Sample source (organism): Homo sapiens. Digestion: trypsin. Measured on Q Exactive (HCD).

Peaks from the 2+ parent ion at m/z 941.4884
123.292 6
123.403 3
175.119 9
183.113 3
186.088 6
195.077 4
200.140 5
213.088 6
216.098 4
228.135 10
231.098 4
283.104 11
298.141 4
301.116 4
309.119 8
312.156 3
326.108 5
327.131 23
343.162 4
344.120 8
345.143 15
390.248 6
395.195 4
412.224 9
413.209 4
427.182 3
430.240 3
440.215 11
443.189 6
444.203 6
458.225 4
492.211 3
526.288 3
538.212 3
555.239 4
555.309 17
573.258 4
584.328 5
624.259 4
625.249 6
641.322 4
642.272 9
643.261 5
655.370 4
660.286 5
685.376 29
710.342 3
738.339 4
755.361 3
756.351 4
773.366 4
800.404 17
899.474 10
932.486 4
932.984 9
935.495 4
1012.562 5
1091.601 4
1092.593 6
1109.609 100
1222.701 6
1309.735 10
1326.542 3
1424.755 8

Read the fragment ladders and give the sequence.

Precursor m/z 941.4884 at 2+ works out to 1880.962 Da neutral mass.

With water plus a proton (19.018) as the starting point, the y ladder from the C-terminus reads:
y1 175.119: +156.101 = R
y3 390.248: +215.129 = a gap consistent with K + S
y4 584.328: +194.080 = H(+57.02)
y5 685.376: +101.048 = T
y6 800.404: +115.028 = D
y7 899.474: +99.070 = V
y8 1012.562: +113.088 = L/I
y9 1109.609: +97.047 = P
y10 1222.701: +113.092 = L/I
y11 1309.735: +87.034 = S
y12 1424.755: +115.020 = D
From the last y ion up to MH+: 457.21 = an unassigned stretch

b series | from N-terminus | start H+ (1.007):
b2 231.098: +230.091 = a gap consistent with E + T, or M + V
b3 345.143: +114.045 = N
b4 458.225: +113.082 = L/I
b5 573.258: +115.033 = D
b6 660.286: +87.028 = S
b7 773.366: +113.080 = L/I

That gives [230.091 Da]NLDSLPLVDTH[+57.0215][215.129 Da]R; these steps do not settle the rest. L = Leu or Ile.

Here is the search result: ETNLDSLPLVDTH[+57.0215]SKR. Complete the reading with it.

230.091: ET, 230.090 by calculation
215.129: SK, 215.127 by calculation
The whole peptide comes to 1880.959 Da, against 1880.962 measured.

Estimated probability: 90%
Ion assignments: y(1) at 175.12 | y(3) at 390.25 | y(4) at 584.33 | y(5) at 685.38 | y(6) at 800.40 | y(7) at 899.47 | y(8) at 1012.56 | y(9) at 1109.61 | y(9)++ at 555.31 | y(10) at 1222.70 | y(11) at 1309.74 | y(11)++ at 655.37 | y(12) at 1424.76 | b(2) at 231.10 | b(3) at 345.14 | b(4) at 458.23 | b(5) at 573.26 | b(6) at 660.29 | b(7) at 773.37 | y(9)-H2O at 1091.60 | y(9)-NH3 at 1092.59 | b(2)-H2O at 213.09 | b(3)-H2O at 327.13 | b(4)-H2O at 440.22 | b(5)-H2O at 555.24 | b(6)-H2O at 642.27 | b(6)-NH3 at 643.26 | b(7)-H2O at 755.36 | b(7)-NH3 at 756.35 | precursor-H2O++ at 932.49 | precursor-NH3++ at 932.98 | int. NL-CO at 200.14 | int. TN at 216.10 | int. NL at 228.14 | int. NLD at 343.16 | int. PLVDT at 526.29